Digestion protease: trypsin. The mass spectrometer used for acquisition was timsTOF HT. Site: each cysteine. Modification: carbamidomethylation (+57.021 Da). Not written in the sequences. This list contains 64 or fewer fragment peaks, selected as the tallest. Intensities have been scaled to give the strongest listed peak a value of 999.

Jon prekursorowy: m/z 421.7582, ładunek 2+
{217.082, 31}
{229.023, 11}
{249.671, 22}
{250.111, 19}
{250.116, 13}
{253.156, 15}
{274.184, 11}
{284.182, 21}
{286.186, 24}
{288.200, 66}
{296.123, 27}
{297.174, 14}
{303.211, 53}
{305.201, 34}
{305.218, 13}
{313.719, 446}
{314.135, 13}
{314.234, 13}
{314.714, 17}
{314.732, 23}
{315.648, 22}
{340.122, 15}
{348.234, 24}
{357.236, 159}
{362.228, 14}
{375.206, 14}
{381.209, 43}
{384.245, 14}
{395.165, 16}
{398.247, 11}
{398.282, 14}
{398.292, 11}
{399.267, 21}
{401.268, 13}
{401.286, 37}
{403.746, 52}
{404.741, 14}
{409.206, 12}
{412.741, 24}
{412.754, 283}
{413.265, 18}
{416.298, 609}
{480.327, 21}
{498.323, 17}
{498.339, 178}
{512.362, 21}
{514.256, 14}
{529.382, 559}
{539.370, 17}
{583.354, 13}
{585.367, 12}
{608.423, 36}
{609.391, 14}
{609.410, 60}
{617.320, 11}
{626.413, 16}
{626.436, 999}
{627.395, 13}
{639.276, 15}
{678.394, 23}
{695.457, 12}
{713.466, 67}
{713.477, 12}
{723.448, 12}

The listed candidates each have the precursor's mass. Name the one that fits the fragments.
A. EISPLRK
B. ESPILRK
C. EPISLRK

B - ESPILRK. Match counts for b and y ions: 4 for A, 9 for B and 4 for C.

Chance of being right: 99%
Fragment matches:
m/z 217.082: b2
m/z 286.186: y2-NH3
m/z 296.123: b3-H2O
m/z 303.211: y2
m/z 313.719: y5 2+
m/z 314.135: b3
m/z 348.234: y6-H2O 2+
m/z 357.236: y6 2+
m/z 399.267: y3-NH3
m/z 409.206: b4-H2O
m/z 412.754: precursor-H2O 2+
m/z 416.298: y3
m/z 480.327: internal-PILR
m/z 512.362: y4-NH3
m/z 529.382: y4
m/z 609.410: y5-NH3
m/z 626.436: y5
m/z 678.394: b6-H2O
m/z 695.457: y6-H2O
m/z 713.466: y6